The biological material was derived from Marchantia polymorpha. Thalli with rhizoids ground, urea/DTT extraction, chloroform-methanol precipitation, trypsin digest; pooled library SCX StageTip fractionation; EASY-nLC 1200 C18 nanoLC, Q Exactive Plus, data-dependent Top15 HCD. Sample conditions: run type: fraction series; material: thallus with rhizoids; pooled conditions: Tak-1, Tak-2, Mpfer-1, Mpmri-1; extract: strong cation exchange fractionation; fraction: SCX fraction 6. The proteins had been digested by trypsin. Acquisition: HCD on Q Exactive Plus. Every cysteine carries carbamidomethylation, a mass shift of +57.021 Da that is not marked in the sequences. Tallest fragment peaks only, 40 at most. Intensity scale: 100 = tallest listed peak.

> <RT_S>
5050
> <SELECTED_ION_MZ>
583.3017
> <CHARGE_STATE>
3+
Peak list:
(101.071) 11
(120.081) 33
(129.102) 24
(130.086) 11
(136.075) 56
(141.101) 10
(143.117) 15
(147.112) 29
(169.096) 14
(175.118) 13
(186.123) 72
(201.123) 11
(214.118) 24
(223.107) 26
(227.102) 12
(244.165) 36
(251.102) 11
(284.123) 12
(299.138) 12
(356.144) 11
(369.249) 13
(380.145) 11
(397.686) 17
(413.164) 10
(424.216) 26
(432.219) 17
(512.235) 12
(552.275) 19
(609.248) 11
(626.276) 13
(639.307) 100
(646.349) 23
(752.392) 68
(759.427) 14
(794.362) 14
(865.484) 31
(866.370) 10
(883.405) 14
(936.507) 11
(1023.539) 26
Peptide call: NVGPEEVSALLSQGGYK, 99%
Elemental formula: C76H122N20O27; Intensity explained: 68%; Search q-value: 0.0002; Protein's organism: Marchantia polymorpha; Neutral mass: 1746.883 Da; Order not shown by the fragments: N1-V2, G3-E6, G14-Y16
Annotated peaks:
  101.071 Q immonium
  129.102 y1-H2O
  130.086 y1-NH3
  136.075 Y immonium
  147.112 y1
  186.123 a2
  201.123 internal LS
  214.118 b2
  227.102 internal PE
  284.123 internal GPE
  356.144 internal PEE
  413.164 internal GPEE
  424.216 y4
  552.275 y5
  609.248 b6-NH3
  626.276 b6
  639.307 y6
  752.392 y7
  794.362 b8-H2O
  865.484 y8
  883.405 b9
  936.507 y9
  1023.539 y10